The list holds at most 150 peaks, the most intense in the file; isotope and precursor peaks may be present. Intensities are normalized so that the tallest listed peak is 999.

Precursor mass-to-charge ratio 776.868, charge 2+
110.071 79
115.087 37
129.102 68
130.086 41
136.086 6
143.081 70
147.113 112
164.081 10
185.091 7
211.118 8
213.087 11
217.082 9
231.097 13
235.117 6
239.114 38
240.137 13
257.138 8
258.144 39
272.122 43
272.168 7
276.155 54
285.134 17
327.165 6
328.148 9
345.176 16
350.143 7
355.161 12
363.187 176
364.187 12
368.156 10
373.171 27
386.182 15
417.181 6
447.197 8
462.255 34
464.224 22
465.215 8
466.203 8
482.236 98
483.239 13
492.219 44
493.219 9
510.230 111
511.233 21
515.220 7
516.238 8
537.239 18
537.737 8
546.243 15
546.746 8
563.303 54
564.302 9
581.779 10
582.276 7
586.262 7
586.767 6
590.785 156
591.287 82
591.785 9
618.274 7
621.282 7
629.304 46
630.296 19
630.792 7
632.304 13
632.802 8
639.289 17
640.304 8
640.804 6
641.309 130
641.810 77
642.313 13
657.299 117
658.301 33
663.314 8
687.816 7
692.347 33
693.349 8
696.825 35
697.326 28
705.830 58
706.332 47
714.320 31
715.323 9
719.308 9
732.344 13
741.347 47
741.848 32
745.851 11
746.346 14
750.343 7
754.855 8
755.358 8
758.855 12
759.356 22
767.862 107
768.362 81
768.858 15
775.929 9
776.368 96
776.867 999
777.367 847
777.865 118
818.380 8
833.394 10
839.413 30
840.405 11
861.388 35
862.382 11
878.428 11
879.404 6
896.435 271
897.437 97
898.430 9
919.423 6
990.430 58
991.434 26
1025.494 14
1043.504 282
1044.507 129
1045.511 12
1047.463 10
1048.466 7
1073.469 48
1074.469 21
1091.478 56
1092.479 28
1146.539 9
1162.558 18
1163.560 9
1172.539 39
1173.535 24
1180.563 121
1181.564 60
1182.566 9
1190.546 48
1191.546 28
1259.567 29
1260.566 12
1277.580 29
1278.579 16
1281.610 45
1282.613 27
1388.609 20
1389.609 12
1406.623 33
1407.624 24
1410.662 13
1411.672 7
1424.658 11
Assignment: AAETHFGFETVSEK - confident, 99%
Modifications: none; Formula: C69H101N17O24; Intensity explained: 93%; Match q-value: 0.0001; Measured neutral mass: 1551.721 Da
Fragment assignments:
imm H	110.071
a2	115.087
y1-H2O	129.102
y1-NH3	130.086
b2	143.081
y1	147.113
internal-TH-CO	211.118
internal-ET-H2O	213.087
internal-SE	217.082
internal-ET	231.097
internal-TH	239.114
internal-HF-CO	257.138
y2-H2O	258.144
b3	272.122
y2	276.155
internal-HF	285.134
y3-H2O	345.176
internal-ETH-H2O	350.143
b4-H2O	355.161
y3	363.187
y3 13C	364.187
internal-ETH	368.156
b4	373.171
internal-THF	386.182
y4	462.255
a5	482.236
a5 13C	483.239
b5-H2O	492.219
b5-H2O 13C	493.219
b5	510.230
b5 13C	511.233
b10-H2O 2+	537.239
b10-H2O 2+ 13C	537.737
b10 2+	546.243
b10 2+ 13C	546.746
y5	563.303
y5 13C	564.302
y10-H2O 2+	581.779
y10-H2O 2+ 13C	582.276
y10 2+	590.785
y10 2+ 13C	591.287
y10 2+ 13C2	591.785
a6	629.304
y11-H2O 2+	632.304
y11-H2O 2+ 13C	632.802
b12 2+	639.289
y11 2+	641.309
y11 2+ 13C	641.810
y11 2+ 13C2	642.313
b6	657.299
b6 13C	658.301
y6	692.347
y6 13C	693.349
y12-H2O 2+	696.825
y12-H2O 2+ 13C	697.326
y12 2+	705.830
y12 2+ 13C	706.332
b7	714.320
b7 13C	715.323
y13-H2O 2+	732.344
y13 2+	741.347
y13 2+ 13C	741.848
prec-H2O 2+	767.862
prec-H2O 2+ 13C	768.362
prec-H2O 2+ 13C2	768.858
prec 2+	776.867
prec 2+ 13C	777.367
prec 2+ 13C2	777.865
a8	833.394
y7	839.413
b8	861.388
y8-H2O	878.428
y8-NH3	879.404
y8	896.435
y8 13C	897.437
b9	990.430
b9 13C	991.434
y9-H2O	1025.494
y9	1043.504
y9 13C	1044.507
y9 13C2	1045.511
b10-H2O	1073.469
b10-H2O 13C	1074.469
b10	1091.478
b10 13C	1092.479
y10-H2O	1162.558
y10-H2O 13C	1163.560
b11-H2O	1172.539
b11-H2O 13C	1173.535
y10	1180.563
y10 13C	1181.564
y10 13C2	1182.566
b11	1190.546
b11 13C	1191.546
b12-H2O	1259.567
b12-H2O 13C	1260.566
b12	1277.580
b12 13C	1278.579
y11	1281.610
y11 13C	1282.613
b13-H2O	1388.609
b13-H2O 13C	1389.609
b13	1406.623
b13 13C	1407.624
y12	1410.662
y12 13C	1411.672

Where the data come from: Taxon: Rattus norvegicus. Conditions of this sample: strain: BXH6 recombinant inbred; material: liver; genotype: Tuft1 nonsense mutant. Protein digestion was performed with trypsin. Mass spectrometer Orbitrap Exploris 480, fragmentation HCD.